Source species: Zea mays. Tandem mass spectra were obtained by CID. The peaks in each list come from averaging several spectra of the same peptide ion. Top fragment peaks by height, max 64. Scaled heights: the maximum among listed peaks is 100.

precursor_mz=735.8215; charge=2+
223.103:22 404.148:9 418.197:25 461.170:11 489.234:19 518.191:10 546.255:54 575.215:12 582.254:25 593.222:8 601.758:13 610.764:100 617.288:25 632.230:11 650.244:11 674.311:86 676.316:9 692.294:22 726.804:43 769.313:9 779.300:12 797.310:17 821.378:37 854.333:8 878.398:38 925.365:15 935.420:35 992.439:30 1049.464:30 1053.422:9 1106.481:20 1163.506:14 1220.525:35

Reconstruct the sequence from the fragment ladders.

A neutral mass of 1469.628 Da follows from the precursor at m/z 735.8215 with charge 2+.

The y ladder begins at 19.018 (water plus a proton) and is read from the C-terminus:
y? 418.197: +399.179 = an unresolved gap
y? 489.234: +71.037 = A
y? 546.255: +57.021 = G
y? 617.288: +71.033 = A
y? 674.311: +57.023 = G
y? 821.378: +147.067 = F
y? 878.398: +57.020 = G
y? 935.420: +57.022 = G
y? 992.439: +57.019 = G
y? 1049.464: +57.025 = G
y? 1106.481: +57.017 = G
y? 1163.506: +57.025 = G
y? 1220.525: +57.019 = G
Taking the last y ion from MH+ leaves 250.11 = tentatively S + Y, order unknown

We read the b series from the N-terminus, starting from a proton (1.007):
b? 593.222: +592.215 = an unresolved gap
b? 650.244: +57.022 = G
b? 797.310: +147.066 = F
b? 854.333: +57.023 = G
b? 925.365: +71.032 = A
b? 1053.422: +128.057 = tentatively Q, or A + G, order unknown
Last b -> MH+ - H2O (whole peptide): 399.20 = an unresolved gap

These singly charged ions give only part of the sequence: (250.11 Da)GGGGGGGFGAGA(399.179 Da).

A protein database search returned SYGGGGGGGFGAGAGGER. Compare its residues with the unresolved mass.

- SY: calculated 250.095, observed 250.11
- GGER: calculated 399.187, observed 399.179
Total: 1469.628 Da calculated, 1469.628 Da from the precursor.

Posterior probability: 99%
Peak labels: 223.103 (a2); 404.148 (b5-H2O); 418.197 (y4); 461.170 (b6-H2O); 489.234 (y5); 518.191 (b7-H2O); 546.255 (y6); 575.215 (b8-H2O); 582.254 (y15++); 593.222 (b8); 601.758 (y16-H2O++); 610.764 (y16++); 617.288 (y7); 632.230 (b9-H2O); 650.244 (b9); 674.311 (y8); 692.294 (y17++); 726.804 (precursor-H2O++); 769.313 (a10); 779.300 (b10-H2O); 797.310 (b10); 821.378 (y9); 854.333 (b11); 878.398 (y10); 925.365 (b12); 935.420 (y11); 992.439 (y12); 1049.464 (y13); 1053.422 (b14); 1106.481 (y14); 1163.506 (y15); 1220.525 (y16)